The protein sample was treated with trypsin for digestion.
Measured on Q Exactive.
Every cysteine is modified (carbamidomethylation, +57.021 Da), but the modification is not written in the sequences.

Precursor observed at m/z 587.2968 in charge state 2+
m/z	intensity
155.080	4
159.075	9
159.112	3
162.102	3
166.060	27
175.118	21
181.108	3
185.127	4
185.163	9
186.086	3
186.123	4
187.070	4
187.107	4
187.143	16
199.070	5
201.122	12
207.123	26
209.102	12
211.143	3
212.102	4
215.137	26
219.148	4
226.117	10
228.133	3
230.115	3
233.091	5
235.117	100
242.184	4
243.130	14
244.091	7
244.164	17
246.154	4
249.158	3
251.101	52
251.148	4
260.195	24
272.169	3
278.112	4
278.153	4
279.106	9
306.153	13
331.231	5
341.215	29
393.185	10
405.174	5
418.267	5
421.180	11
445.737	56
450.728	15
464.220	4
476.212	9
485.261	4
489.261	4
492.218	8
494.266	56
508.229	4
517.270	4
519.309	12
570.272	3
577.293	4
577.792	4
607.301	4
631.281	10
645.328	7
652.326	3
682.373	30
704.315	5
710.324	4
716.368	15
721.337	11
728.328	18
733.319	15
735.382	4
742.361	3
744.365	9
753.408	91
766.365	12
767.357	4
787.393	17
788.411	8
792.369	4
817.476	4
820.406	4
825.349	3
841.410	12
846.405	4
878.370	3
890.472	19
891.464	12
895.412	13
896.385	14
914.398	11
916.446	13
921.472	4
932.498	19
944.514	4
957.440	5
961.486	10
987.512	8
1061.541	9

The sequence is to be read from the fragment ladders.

Converting the precursor at m/z 587.2968 (2+) to neutral mass gives 1172.579 Da.

y fragments, read from the C-terminus, starting with one water and one proton (19.018):
y2 260.195: +241.177 = possibly K + L/I (order not shown)
y3 331.231: +71.036 = A
y4 418.267: +87.036 = S
y5 519.309: +101.042 = T
y6 682.373: +163.064 = Y
y7 753.408: +71.035 = A
y8 890.472: +137.064 = H
y9 987.512: +97.040 = P
Going from the last y ion to the whole peptide (MH+): 186.07 = possibly W, or A + D, or E + G (order not shown)

The b series goes from the N-terminus, and its starting value is a proton (1.007):
b ion 187.070: +186.063 = possibly W, or A + D, or E + G (order not shown)
b ion 421.180: +234.110 = possibly A + Y, or F + S, or H + P (order not shown)
b ion 492.218: +71.038 = A
b ion 914.398: +422.180 = a gap (residues unknown)
Last b -> MH+ - H2O (whole peptide): 241.18 = possibly K + L/I (order not shown)

The steps fix [186.063]PHAYTSA[241.177], where a mass stands for residues that they leave open.

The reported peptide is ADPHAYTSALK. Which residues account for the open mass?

AD accounts for the 186.063 gap (calc. 186.064).
LK accounts for the 241.177 gap (calc. 241.179).
Total: 1172.583 Da calculated, 1172.579 Da from the precursor.

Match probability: 0.99
Fragment assignments:
753.408 y7
445.737 y8^2
494.266 y9^2
682.373 y6
260.195 y2
890.472 y8
896.385 b9-H2O
306.153 internal PHA
519.309 y5
421.180 b4
914.398 b9
393.185 a4
159.075 a2
492.218 b5
987.512 y9
418.267 y4
331.231 y3
242.184 y2-H2O
187.070 b2
485.261 y9-H2O^2
464.220 a5
825.349 b8-H2O